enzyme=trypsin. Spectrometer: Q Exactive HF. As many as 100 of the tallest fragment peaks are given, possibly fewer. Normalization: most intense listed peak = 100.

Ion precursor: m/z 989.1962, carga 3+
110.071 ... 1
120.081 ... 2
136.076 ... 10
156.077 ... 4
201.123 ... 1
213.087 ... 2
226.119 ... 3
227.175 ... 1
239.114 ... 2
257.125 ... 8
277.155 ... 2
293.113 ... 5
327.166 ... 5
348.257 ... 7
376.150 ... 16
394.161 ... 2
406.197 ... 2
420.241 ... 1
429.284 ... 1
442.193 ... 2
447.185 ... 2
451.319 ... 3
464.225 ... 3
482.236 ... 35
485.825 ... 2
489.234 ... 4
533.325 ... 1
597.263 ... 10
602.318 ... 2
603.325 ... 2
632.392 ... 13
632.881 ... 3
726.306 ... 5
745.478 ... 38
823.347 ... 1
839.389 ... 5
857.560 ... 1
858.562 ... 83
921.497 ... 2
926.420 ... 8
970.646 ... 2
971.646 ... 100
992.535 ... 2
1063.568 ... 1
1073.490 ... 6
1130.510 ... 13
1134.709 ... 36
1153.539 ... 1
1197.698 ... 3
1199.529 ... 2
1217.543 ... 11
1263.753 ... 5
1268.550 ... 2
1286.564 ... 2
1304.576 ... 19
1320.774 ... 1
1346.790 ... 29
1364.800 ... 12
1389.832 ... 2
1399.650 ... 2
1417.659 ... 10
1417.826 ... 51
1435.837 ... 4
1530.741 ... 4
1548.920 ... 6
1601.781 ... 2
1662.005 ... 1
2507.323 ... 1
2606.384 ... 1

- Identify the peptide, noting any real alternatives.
  1. [TMTpro]-DLVILLYETALLSSGFSLEDPQTH (0.99)

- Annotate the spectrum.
  - b6, 971.646
- b5, 858.562
- b10-18, 1417.826
- b4, 745.478
- b7, 1134.709
- y4, 482.236
- b9-18, 1346.790
- y12, 1304.576
- internal YET-18, 376.150
- y10, 1130.510
- b3, 632.392
- b9, 1364.800
- y11, 1217.543
- y5, 597.263
- y13, 1417.659
- imm Y, 136.076
- y2, 257.125
- y8, 926.420
- b11, 1548.920
- y9, 1073.490
- y7, 839.389
- b8, 1263.753
- internal PQT, 327.166
- y6, 726.306
- internal YE, 293.113
- y14, 1530.741
- b10, 1435.837
- y1, 156.077
- y4-18, 464.225
- internal PQ, 226.119
- y12-18, 1286.564
- internal LY, 277.155
- internal YET, 394.161
- internal LYE, 406.197
- internal DPQT, 442.193
- y2-18, 239.114
- y11-18, 1199.529
- internal DP, 213.087
- imm F, 120.081
- y15, 1601.781
- y13-18, 1399.650
- b2, 533.325
- internal LS, 201.123
- b1, 420.241
- b12, 1662.005
- imm H, 110.071
- internal IL, 227.175

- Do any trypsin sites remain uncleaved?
  Zero missed sites.